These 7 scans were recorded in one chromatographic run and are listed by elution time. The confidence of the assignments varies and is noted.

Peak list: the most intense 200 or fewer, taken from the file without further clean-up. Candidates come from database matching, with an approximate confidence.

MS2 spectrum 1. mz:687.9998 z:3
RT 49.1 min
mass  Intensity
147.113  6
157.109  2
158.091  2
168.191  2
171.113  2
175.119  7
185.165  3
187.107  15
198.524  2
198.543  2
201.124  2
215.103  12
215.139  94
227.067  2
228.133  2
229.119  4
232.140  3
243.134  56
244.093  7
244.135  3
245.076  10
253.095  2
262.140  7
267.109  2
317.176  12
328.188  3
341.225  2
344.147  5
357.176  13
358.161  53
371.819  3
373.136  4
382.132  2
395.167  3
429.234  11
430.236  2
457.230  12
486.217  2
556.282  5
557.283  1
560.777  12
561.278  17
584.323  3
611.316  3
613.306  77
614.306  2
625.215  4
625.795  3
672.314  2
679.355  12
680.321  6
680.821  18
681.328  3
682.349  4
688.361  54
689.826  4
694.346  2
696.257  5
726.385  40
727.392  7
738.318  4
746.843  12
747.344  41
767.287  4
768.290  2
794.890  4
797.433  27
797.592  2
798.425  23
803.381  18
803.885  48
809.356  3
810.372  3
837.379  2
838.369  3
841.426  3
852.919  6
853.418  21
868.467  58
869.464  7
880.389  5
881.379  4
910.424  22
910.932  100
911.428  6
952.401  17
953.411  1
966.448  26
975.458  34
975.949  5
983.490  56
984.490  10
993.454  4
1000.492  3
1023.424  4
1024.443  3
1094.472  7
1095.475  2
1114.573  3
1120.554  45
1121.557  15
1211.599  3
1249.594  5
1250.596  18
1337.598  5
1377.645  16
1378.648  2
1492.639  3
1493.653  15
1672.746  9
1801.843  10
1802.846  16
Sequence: IEDVIDQEHDAALGN(-nh3)GGLGR
Certainty: likely
Explained peaks: 175.119 y(1), 232.140 y(2), 556.282 y(6), 613.306 y(7), 726.385 y(8), 797.433 y(9), 868.467 y(10), 983.490 y(11), 1120.554 y(12), 560.777 y(12)++, 1249.594 y(13), 1377.645 y(14), 746.843 y(15)++, 803.381 y(16)++, 852.919 y(17)++, 910.424 y(18)++, 243.134 b(2), 358.161 b(3), 457.230 b(4), 157.109 y(1)-H2O, 158.091 y(1)-NH3, 966.448 y(11)-NH3, 680.321 y(14)-H2O++, 680.821 y(14)-NH3++, 738.318 y(15)-NH3++, 1801.843 y(18)-H2O, 1802.846 y(18)-NH3, 215.139 a(2), 429.234 a(4), 171.113 internal-LG, 187.107 internal-DV-CO, 201.124 internal-ID-CO, 215.103 internal-DV, 227.067 internal-ED-H2O, 228.133 internal-GGL, 229.119 internal-ID, 244.093 internal-DQ, 245.076 internal-ED, 253.095 internal-HD, 267.109 internal-EH, 328.188 internal-DVI, 344.147 internal-EDV, 357.176 internal-IDQ, 373.136 internal-DQE, 395.167 internal-QEH, 486.217 internal-IDQE, 244.135 b(2) isotope, 430.236 a(4) isotope, 557.283 y(6) isotope, 614.306 y(7) isotope, 681.328 y(14)-NH3++ isotope, 727.392 y(8) isotope, 869.464 y(10) isotope, 984.490 y(11) isotope, 1121.557 y(12) isotope, 1378.648 y(14) isotope

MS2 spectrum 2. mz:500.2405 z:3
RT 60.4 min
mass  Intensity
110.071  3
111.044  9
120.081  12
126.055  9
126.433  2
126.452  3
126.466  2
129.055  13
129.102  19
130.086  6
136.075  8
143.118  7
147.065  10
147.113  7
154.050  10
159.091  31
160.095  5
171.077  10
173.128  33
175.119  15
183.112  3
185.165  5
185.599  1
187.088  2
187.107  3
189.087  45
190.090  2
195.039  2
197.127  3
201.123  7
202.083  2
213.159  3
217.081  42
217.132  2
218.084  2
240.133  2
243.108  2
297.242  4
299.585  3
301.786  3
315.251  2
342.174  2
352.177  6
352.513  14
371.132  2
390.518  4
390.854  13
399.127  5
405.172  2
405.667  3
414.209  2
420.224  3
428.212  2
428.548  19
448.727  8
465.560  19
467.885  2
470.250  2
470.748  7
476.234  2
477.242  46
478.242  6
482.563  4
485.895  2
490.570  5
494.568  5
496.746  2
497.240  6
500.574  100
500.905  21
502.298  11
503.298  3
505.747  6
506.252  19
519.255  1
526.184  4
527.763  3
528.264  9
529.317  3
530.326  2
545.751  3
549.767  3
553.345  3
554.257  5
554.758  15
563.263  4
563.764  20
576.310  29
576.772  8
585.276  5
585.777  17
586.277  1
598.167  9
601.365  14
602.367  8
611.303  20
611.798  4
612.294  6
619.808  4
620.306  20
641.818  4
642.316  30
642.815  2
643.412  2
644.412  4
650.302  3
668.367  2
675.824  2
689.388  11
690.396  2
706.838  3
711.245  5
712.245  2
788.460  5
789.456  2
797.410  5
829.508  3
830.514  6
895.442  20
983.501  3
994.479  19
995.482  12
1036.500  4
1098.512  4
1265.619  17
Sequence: SEIDDIVLVGGSTR + a calcium ion in place of two protons (+37.947 Da) (site open)
Certainty: probable
Explained peaks: 175.119 y(1), 420.224 y(4), 477.242 y(5), 576.310 y(6), 689.388 y(7), 788.460 y(8), 527.763 y(10)++, 585.276 y(11)++, 390.518 y(11)+++, 641.818 y(12)++, 428.212 y(12)+++, 217.081 b(2), 598.167 b(5), 711.245 b(6), 1036.500 y(10)-H2O, 519.255 y(10)-NH3++, 189.087 a(2), 494.568 p-NH3+++, 202.083 internal-GGS, 190.090 a(2) isotope, 218.084 b(2) isotope, 478.242 y(5) isotope, 690.396 y(7) isotope, 712.245 b(6) isotope

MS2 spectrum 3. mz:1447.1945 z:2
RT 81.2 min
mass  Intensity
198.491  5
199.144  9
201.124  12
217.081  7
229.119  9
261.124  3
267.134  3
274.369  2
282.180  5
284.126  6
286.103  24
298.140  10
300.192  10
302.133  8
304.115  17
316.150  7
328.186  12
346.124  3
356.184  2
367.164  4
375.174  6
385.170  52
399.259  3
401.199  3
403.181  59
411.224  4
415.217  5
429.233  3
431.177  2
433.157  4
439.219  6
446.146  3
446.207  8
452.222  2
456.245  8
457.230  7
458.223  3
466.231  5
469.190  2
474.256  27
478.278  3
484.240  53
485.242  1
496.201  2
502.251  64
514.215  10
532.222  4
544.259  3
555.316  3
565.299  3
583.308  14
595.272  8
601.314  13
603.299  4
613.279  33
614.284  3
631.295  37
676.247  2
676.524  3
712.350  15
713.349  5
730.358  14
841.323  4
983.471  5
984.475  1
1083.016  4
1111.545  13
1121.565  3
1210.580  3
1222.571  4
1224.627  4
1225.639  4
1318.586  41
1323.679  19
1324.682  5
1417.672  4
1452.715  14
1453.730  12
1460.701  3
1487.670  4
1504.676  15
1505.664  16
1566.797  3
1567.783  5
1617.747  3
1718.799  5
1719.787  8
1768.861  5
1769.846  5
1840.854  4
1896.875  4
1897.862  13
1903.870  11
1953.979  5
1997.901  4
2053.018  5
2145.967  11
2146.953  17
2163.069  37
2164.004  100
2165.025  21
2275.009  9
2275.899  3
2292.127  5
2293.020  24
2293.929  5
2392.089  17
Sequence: VSDTVVEPYNATLSVHQLVENSDETF
Certainty: confident
Explained peaks: 267.134 y(2), 841.323 y(7), 1318.586 y(11), 1417.672 y(12), 1504.676 y(13), 1617.747 y(14), 1718.799 y(15), 1903.870 y(17), 2164.004 y(19), 2293.020 y(20), 2392.089 y(21), 302.133 b(3), 403.181 b(4), 502.251 b(5), 601.314 b(6), 730.358 b(7), 1953.979 b(18), 2053.018 b(19), 1487.670 y(13)-NH3, 2145.967 y(19)-H2O, 2146.953 y(19)-NH3, 2275.009 y(20)-H2O, 284.126 b(3)-H2O, 385.170 b(4)-H2O, 484.240 b(5)-H2O, 583.308 b(6)-H2O, 712.350 b(7)-H2O, 1083.016 b(20)-NH3++, 474.256 a(5), 199.144 internal-VV, 201.124 internal-TV, 217.081 internal-DT, 229.119 internal-VE, 282.180 internal-TVV-H2O, 286.103 internal-SDT-H2O, 298.140 internal-DTV-H2O, 300.192 internal-TVV, 304.115 internal-SDT, 316.150 internal-DTV, 328.186 internal-VVE, 346.124 internal-DET, 415.217 internal-DTVV, 429.233 internal-TVVE, 433.157 internal-SDET, 446.146 internal-ENSD, 452.222 internal-SVHQ, 456.245 internal-LVEN, 485.242 b(5)-H2O isotope, 713.349 b(7)-H2O isotope, 2165.025 y(19) isotope

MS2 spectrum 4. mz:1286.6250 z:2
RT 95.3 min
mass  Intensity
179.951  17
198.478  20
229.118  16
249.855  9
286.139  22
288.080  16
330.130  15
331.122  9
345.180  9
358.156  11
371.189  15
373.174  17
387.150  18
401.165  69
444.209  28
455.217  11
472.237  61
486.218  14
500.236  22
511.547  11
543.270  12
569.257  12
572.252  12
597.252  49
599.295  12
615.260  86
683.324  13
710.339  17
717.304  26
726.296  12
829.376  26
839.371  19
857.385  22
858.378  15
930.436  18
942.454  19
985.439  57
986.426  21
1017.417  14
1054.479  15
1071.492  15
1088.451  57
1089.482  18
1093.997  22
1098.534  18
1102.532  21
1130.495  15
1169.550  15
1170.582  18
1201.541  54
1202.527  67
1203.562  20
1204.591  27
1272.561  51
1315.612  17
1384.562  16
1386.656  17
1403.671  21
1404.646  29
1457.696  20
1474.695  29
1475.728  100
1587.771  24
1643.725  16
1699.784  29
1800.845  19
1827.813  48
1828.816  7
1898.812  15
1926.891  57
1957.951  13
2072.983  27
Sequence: LGDDVDLEQIAAETHGYVGSDIAAL
Certainty: probable
Explained peaks: 1102.532 y(11), 1403.671 y(14), 1474.695 y(15), 1587.771 y(16), 1957.951 y(19), 2072.983 y(20), 1201.541 y(23)++, 286.139 b(3), 401.165 b(4), 500.236 b(5), 615.260 b(6), 857.385 b(8), 985.439 b(9), 1098.534 b(10), 1169.550 b(11), 1827.813 b(17), 1926.891 b(18), 597.252 b(6)-H2O, 710.339 b(7)-H2O, 839.371 b(8)-H2O, 472.237 a(5), 288.080 internal-GDD, 330.130 internal-DDV, 358.156 internal-DLE, 371.189 internal-LEQ, 387.150 internal-GDDV, 486.218 internal-DLEQ, 1828.816 b(17) isotope

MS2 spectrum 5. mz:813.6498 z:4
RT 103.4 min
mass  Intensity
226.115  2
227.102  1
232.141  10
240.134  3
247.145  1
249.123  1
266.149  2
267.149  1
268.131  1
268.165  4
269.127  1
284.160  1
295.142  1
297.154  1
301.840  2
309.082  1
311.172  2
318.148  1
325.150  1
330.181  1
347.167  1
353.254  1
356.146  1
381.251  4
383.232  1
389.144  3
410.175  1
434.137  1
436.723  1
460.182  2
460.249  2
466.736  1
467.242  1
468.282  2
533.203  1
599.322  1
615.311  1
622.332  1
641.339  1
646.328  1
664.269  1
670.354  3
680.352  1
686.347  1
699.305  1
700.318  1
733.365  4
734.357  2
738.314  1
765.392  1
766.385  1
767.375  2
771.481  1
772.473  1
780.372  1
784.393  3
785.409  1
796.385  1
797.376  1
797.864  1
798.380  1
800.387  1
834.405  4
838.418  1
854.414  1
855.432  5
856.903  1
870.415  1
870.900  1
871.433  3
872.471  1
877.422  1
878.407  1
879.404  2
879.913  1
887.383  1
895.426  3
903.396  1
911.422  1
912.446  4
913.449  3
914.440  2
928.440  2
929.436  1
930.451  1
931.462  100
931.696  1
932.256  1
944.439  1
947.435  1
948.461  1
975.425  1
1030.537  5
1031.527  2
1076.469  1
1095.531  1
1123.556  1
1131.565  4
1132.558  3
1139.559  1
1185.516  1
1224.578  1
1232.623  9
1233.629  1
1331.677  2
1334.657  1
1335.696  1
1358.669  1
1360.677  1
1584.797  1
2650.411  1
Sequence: PGLLSMANAGP(ox)NTNGSQFFVTTVPTSWLDGR
Certainty: probable
Could also be: PGLLSM(ox)ANAGPNTNGSQFFVTTVPTSWLDGR (unlikely)
Explained peaks (first sequence): 232.141 y(2), 347.167 y(3), 460.249 y(4), 646.328 y(5), 733.365 y(6), 834.405 y(7), 931.462 y(8), 1030.537 y(9), 1131.565 y(10), 1232.623 y(11), 1331.677 y(12), 268.165 b(3), 381.251 b(4), 468.282 b(5), 599.322 b(6), 670.354 b(7), 784.393 b(8), 855.432 b(9), 912.446 b(10), 1139.559 b(12), 914.440 y(8)-NH3, 766.385 b(8)-H2O, 767.375 b(8)-NH3, 838.418 b(9)-NH3, 895.426 b(10)-NH3, 353.254 a(4), 247.145 internal-FV, 267.149 internal-FF-CO, 295.142 internal-FF, 913.449 b(10) isotope, 1132.558 y(10) isotope, 1233.629 y(11) isotope

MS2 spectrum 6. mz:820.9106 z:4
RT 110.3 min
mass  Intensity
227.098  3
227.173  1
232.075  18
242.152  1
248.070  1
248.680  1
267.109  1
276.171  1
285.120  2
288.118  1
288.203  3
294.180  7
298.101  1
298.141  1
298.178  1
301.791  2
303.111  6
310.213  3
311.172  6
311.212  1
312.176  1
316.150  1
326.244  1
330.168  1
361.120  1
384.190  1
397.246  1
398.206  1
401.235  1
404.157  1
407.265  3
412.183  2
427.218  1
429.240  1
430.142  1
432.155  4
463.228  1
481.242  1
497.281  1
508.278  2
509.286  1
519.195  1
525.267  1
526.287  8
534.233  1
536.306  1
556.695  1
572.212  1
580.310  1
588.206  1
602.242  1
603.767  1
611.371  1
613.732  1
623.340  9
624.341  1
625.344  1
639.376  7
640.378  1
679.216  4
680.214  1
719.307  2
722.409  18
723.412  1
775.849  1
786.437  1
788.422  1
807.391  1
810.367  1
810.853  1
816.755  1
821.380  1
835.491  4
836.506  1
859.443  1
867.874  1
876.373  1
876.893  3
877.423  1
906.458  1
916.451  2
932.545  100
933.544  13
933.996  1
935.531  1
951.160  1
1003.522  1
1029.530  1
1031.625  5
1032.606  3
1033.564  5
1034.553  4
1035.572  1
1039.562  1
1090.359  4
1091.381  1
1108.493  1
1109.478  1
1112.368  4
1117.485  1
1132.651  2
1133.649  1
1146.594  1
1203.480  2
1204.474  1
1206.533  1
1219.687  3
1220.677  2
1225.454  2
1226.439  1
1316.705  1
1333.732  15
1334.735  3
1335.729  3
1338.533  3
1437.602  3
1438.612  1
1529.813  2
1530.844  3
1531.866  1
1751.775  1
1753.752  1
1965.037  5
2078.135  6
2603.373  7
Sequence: AC(cam)AESC(cam)PEANILVISNPVNSTVPIVSEIFK with a sodium ion in place of a proton (+21.982 Da); the site is not settled
Certainty: probable
Explained peaks: 294.180 y(2), 407.265 y(3), 536.306 y(4), 623.340 y(5), 722.409 y(6), 835.491 y(7), 932.545 y(8), 1031.625 y(9), 1132.651 y(10), 1219.687 y(11), 1333.732 y(12), 232.075 b(2), 303.111 b(3), 432.155 b(4), 679.216 b(6), 1112.368 b(10), 1225.454 b(11), 1338.533 b(12), 1437.602 b(13), 1751.775 b(16), 276.171 y(2)-H2O, 1316.705 y(12)-NH3, 404.157 a(4), 227.173 internal-IL, 248.070 internal-SC(cam), 288.118 internal-AES, 298.141 internal-VSE-H2O, 298.178 internal-TVP, 310.213 internal-VPI, 311.172 internal-NPV, 316.150 internal-VSE, 326.244 internal-ILV, 330.168 internal-SEI, 397.246 internal-PIVS, 398.206 internal-SNPV, 526.287 internal-PIVSE, 312.176 internal-NPV isotope, 624.341 y(5) isotope, 625.344 y(5) 2nd isotope, 680.214 b(6) isotope, 723.412 y(6) isotope, 933.544 y(8) isotope, 1133.649 y(10) isotope, 1334.735 y(12) isotope, 1335.729 y(12) 2nd isotope, 1438.612 b(13) isotope

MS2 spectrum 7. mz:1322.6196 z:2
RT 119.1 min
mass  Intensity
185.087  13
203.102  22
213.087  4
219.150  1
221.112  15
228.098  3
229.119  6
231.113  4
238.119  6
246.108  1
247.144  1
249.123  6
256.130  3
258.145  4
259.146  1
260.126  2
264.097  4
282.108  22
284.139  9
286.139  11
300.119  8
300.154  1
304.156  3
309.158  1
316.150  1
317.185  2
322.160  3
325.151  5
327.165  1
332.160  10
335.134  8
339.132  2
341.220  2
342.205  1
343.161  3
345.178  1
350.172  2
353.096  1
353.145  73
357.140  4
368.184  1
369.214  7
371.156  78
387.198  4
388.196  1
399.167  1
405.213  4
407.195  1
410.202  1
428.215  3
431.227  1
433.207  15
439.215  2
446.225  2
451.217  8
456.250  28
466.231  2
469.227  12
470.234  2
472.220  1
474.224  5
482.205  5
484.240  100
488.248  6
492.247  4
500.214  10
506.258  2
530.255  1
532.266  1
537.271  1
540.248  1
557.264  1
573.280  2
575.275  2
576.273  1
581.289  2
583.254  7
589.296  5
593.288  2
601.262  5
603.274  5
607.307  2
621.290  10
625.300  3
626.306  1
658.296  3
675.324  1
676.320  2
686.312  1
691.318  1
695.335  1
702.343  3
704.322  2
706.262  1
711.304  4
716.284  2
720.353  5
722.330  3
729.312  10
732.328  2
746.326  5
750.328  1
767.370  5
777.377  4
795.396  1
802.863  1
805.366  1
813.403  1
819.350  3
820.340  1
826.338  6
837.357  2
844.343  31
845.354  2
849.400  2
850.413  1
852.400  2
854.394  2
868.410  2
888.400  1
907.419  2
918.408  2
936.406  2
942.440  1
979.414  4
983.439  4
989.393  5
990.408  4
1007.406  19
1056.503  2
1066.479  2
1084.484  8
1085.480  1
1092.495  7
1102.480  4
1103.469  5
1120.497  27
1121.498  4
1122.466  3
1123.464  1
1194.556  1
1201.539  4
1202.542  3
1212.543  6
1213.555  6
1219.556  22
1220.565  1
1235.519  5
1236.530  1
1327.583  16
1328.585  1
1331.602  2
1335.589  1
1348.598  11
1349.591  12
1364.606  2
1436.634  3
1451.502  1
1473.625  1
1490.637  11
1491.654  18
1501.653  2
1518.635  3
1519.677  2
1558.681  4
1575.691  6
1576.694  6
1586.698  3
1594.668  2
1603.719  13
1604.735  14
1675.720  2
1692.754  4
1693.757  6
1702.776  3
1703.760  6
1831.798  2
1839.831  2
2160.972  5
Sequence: DPSAIPWSETGADYIVESTGVFTTT
Certainty: confident
Explained peaks: 221.112 y(2), 322.160 y(3), 469.227 y(4), 813.403 y(8), 942.440 y(9), 2160.972 y(20), 213.087 b(2), 300.119 b(3), 371.156 b(4), 484.240 b(5), 581.289 b(6), 767.370 b(7), 854.394 b(8), 983.439 b(9), 1084.484 b(10), 1212.543 b(12), 1327.583 b(13), 1490.637 b(14), 1603.719 b(15), 1702.776 b(16), 1831.798 b(17), 203.102 y(2)-H2O, 304.156 y(3)-H2O, 451.217 y(4)-H2O, 607.307 y(6)-H2O, 795.396 y(8)-H2O, 282.108 b(3)-H2O, 353.145 b(4)-H2O, 466.231 b(5)-H2O, 1066.479 b(10)-H2O, 1194.556 b(12)-H2O, 343.161 a(4), 219.150 internal-VF-CO, 228.098 internal-STG-H2O, 229.119 internal-VE, 231.113 internal-FT-H2O, 238.119 internal-PSA-H2O, 246.108 internal-STG, 247.144 internal-VF, 249.123 internal-FT, 256.130 internal-PSA, 258.145 internal-TGV, 284.139 internal-PW, 316.150 internal-VES, 332.160 internal-FTT-H2O, 350.172 internal-FTT, 369.214 internal-PSAI, 405.213 internal-TGVF, 500.214 internal-PWSE, 601.262 internal-PWSET, 259.146 internal-TGV isotope, 470.234 y(4) isotope, 1085.480 b(10) isotope, 1213.555 b(12) isotope, 1328.585 b(13) isotope, 1604.735 b(15) isotope

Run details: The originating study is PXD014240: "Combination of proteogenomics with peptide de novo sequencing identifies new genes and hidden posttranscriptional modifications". The sample was taken from Sordaria macrospora. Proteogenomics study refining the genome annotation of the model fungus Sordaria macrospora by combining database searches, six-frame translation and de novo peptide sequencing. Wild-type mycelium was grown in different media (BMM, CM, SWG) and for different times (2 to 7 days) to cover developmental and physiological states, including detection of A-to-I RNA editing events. Sample details: strain: R19027 (wild type); genotype: wild type; genome: PRJNA391581; material: mycelium; time: 7 days; medium: BMM liquid medium; method: trypsin digestion, pH 8. The proteins were cleaved with trypsin.